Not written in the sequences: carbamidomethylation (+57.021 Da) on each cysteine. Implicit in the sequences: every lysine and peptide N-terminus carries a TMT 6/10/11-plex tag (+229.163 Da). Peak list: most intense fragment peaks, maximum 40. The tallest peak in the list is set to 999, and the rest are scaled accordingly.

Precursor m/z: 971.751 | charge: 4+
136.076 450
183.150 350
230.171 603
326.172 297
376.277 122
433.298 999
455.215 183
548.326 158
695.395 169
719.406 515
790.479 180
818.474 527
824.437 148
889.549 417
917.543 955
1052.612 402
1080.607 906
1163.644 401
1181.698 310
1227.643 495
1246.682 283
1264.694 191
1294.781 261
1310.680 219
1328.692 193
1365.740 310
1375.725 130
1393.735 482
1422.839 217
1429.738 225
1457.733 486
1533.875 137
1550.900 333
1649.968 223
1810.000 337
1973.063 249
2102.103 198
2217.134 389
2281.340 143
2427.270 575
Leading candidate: RGFEVVYM[Oxidation]TEPIDEYCVQQLKEFDGK
Confidence: high, 99%
Other possibilities: -
Modifications: oxidation on M8
Calculated mass: 3882.9781 Da
Backbone bonds with an ion: 21 of 25
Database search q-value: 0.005
Taxon: Homo sapiens
Neutral mass: 3882.975 Da
Stretches of unproven order: R1-E4, P11-I12
Annotated peaks:
136.076 450 Imm-Y
183.150 350 unknown
230.171 603 tag ion
326.172 297 int PID
376.277 122 y1
433.298 999 y2
455.215 183 int EPID
548.326 158 y3
695.395 169 y4
719.406 515 b4
790.479 180 a5
818.474 527 b5
824.437 148 y5
889.549 417 a6
917.543 955 b6
1052.612 402 a7
1080.607 906 b7
1163.644 401 b8-CH4SO
1181.698 310 y6
1227.643 495 b8
1246.682 283 unknown
1264.694 191 b9-CH4SO
1294.781 261 y7
1310.680 219 b9-H2O
1328.692 193 b9
1365.740 310 unknown
1375.725 130 unknown
1393.735 482 b10-CH4SO
1422.839 217 y8
1429.738 225 a10
1457.733 486 b10
1533.875 137 y9-NH3
1550.900 333 y9
1649.968 223 y10
1810.000 337 y11
1973.063 249 y12
2102.103 198 y13
2217.134 389 y14
2281.340 143 unknown
2427.270 575 y16

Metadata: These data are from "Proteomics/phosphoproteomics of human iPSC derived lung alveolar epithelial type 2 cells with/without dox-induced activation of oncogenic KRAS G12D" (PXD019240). Organism(s): Homo sapiens. Sample details: strain: iPSC line with NKX2-1 GFP and SFTPC tdTomato reporters; material: iPSC-derived alveolar epithelial type 2 cells; genotype: doxycycline-inducible KRAS G12D in AAVS1; extract: whole proteome; tmt mix: doxycycline vs vehicle. Digestion of the proteins employed trypsin. The mass spectrometer used for acquisition was Q Exactive HF-X. Fragments with a clear isotope pattern were recalculated as singly charged ions.